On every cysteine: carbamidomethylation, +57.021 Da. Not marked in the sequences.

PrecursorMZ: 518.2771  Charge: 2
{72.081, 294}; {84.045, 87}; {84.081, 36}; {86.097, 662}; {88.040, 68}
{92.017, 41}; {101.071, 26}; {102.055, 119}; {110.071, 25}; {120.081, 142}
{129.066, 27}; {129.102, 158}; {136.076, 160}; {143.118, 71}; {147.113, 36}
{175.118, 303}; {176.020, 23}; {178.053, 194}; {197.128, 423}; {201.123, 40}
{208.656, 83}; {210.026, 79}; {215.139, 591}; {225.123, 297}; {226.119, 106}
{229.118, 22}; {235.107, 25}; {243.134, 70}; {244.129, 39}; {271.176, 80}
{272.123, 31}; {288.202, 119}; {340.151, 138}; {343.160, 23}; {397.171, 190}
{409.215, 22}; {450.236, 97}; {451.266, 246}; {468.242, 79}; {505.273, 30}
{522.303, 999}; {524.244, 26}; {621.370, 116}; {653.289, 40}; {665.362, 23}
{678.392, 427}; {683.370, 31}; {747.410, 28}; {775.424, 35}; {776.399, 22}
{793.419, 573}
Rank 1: ELDGVAYLR, probability 99%
PTMs: none | Formula: C46H74N12O15 | Theoretical neutral mass: 1034.5397 Da | Precursor mass error: -0.0 ppm | Cleavages seen: 7 of 8 | Species: Amycolatopsis mediterranei
Matched peaks:
  522.303 y4
  86.097 L/I immonium
  215.139 a2
  793.419 y7
  678.392 y6
  175.118 y1
  225.123 b2-H2O
  72.081 V immonium
  451.266 y3
  397.171 b4-H2O
  136.076 Y immonium
  340.151 b3-H2O
  102.055 a1
  288.202 y2
  621.370 y5
  84.045 E-H2O immonium
  271.176 y2-NH3
  243.134 b2
  88.040 D immonium
  201.123 int LD-CO
  272.123 int DGV
  505.273 y4-NH3
  235.107 int AY
  343.160 int DGVA
  229.118 int LD
  776.399 y7-NH3

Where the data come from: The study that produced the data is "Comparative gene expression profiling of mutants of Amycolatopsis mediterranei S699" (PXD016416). Organism of origin: Amycolatopsis mediterranei S699. Sample details: material: cells. Cleavage enzyme: trypsin. Spectra from Q Exactive.